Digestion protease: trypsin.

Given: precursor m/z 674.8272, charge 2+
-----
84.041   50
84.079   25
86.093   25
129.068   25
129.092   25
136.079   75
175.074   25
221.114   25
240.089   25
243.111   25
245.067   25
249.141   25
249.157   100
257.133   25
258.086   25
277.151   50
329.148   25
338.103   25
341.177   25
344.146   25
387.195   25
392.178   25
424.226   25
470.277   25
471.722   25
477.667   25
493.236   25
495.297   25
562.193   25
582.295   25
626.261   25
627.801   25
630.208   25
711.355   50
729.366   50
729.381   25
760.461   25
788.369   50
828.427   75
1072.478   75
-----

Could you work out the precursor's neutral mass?
By the relation M = (m/z − 1.00728) × 2, M is 1347.640 Da.

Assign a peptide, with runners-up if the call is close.
YIDEVFSAGYGK 99%

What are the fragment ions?
a2 (249.157), b2 (277.151), int DEV (344.146), b3 (392.178), y4 (424.226), y6 (582.295), y7-H2O (711.355), y7 (729.366), y8 (828.427), y10 (1072.478)

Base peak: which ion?
m/z 249.157 is identified as a2, representing the first 2 residues (YI), charge 1+, minus CO.

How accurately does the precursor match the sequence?
Expected m/z 674.8246; deviation +3.8 ppm.

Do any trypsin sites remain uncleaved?
No site was missed.

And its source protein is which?
Flavodoxin family protein (EC547_03160, A0AB37V166, Helicobacter pylori), residues 81 to 92; it is shared, with other genes numbering 1.